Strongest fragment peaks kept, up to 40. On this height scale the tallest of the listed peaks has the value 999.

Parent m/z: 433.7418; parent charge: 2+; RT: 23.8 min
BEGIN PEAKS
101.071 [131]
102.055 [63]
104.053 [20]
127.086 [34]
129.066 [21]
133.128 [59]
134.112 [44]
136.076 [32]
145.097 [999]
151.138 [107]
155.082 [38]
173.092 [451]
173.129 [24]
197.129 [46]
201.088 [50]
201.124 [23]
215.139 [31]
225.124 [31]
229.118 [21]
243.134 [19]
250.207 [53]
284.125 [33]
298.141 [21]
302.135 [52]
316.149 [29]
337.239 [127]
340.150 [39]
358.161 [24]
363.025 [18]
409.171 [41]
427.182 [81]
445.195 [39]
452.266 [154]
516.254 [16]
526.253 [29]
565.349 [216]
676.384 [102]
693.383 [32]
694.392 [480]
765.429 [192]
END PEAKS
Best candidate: TAEIDSVK[Label:2H(4)] 99%
PTMs: a SILAC label on K8; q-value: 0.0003; Protein: Kinesin-like protein KIF14 (KIF14, Q15058); Protein's organism: Homo sapiens; Measured neutral mass: 865.469 Da
Marked peaks: 151.138 is y1; 250.207 is y2; 337.239 is y3; 452.266 is y4; 565.349 is y5; 694.392 is y6; 765.429 is y7; 173.092 is b2; 302.135 is b3; 133.128 is y1-H2O; 134.112 is y1-NH3; 676.384 is y6-H2O; 155.082 is b2-H2O; 284.125 is b3-H2O; 145.097 is a2; 201.088 is int(AE); 201.124 is int(ID-CO); 215.139 is int(EI-CO); 225.124 is int(EI-H2O); 229.118 is int(ID); 243.134 is int(EI); 298.141 is int(IDS-H2O); 316.149 is int(IDS); 340.150 is int(EID-H2O); 358.161 is int(EID); 445.195 is int(EIDS); 102.055 is imm(E)

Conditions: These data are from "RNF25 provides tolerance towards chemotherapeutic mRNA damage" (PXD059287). Source organism: Homo sapiens. Recorded for this sample: strain: HAP1; material: cells; dose: 5 µM; time: 4 hours; extract: diGly (ubiquitin remnant) peptide enrichment. Digested with trypsin. Acquired on Q Exactive Plus with HCD.